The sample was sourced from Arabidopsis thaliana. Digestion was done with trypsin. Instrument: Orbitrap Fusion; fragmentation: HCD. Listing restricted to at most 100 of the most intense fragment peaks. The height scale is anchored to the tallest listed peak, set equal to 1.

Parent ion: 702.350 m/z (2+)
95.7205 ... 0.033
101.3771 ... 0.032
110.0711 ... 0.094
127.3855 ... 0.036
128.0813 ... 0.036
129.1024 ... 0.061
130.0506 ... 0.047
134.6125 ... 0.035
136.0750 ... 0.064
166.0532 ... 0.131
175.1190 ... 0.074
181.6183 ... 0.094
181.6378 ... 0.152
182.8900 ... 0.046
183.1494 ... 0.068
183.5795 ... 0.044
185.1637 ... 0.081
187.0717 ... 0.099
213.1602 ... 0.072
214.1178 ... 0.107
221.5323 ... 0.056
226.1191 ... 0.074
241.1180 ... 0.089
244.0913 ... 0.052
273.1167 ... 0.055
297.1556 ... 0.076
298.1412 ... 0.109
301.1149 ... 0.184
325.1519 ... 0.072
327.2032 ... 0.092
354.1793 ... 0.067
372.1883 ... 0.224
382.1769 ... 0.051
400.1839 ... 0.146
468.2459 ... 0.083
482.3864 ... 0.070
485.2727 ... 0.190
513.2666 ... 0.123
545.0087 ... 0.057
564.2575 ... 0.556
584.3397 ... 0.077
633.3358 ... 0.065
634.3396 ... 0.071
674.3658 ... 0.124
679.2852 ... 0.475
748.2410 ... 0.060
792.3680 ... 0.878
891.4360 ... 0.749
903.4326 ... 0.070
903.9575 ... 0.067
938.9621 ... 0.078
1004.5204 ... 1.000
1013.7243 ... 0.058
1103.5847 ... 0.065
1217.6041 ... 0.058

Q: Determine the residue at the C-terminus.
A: Arginine, symbol R.

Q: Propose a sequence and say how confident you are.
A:
1) GEGGVLVIDGGGSMR, 99%

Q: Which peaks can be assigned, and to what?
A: y1 at 175.1190; internal-VL-28 at 185.1637; b2 at 187.0717; internal-VL at 213.1602; internal-GGV at 214.1178; b3 at 244.0913; b4 at 301.1149; internal-GGVL at 327.2032; a5 at 372.1883; b5-18 at 382.1769; b5 at 400.1839; a6 at 485.2727; b6 at 513.2666; y6 at 564.2575; y7 at 679.2852; y8 at 792.3680; y9 at 891.4360; y10 at 1004.5204; y11 at 1103.5847

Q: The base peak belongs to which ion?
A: The peak at m/z 1004.5204 is y10: the last 10 residues (LVIDGGGSMR), charge 1+.

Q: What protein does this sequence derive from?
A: Putative 4-hydroxy-4-methyl-2-oxoglutarate aldolase 3 (At5g56260, Q9FH13), residues 62 to 76.

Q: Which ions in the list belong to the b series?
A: b2, b3, b4, b5 and b6.